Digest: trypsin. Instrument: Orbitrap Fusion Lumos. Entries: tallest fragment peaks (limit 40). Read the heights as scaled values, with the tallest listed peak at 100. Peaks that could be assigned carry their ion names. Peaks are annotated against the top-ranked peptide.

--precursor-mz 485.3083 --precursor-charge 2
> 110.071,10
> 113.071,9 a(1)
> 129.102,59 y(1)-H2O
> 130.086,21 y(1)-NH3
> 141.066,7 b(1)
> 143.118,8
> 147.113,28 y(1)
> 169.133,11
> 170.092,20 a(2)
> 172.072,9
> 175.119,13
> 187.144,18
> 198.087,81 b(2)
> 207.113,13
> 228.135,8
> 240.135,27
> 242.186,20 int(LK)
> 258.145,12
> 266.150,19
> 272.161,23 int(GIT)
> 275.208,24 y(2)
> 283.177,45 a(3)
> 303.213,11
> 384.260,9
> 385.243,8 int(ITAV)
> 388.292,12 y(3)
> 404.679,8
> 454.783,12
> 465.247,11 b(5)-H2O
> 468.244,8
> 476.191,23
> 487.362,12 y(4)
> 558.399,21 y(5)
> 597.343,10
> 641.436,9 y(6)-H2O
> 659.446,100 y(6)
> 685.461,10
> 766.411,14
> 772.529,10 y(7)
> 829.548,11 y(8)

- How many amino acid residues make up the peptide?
  A total of 9 residues.

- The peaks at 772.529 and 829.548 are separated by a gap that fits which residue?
  The interval measures 57.019 and matches glycine (G), residue mass 57.021.

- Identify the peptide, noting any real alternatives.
  (+26)-NGITAVLKK (90%)

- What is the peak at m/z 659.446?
  The ion y(6) accounts for m/z 659.446: the last 6 residues (TAVLKK), charge 1+.

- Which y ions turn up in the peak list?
  y1, y2, y3, y4, y5, y6, y7 and y8.

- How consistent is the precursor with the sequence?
  The theoretical value, m/z 485.3082, yields a relative error of +0.2 ppm.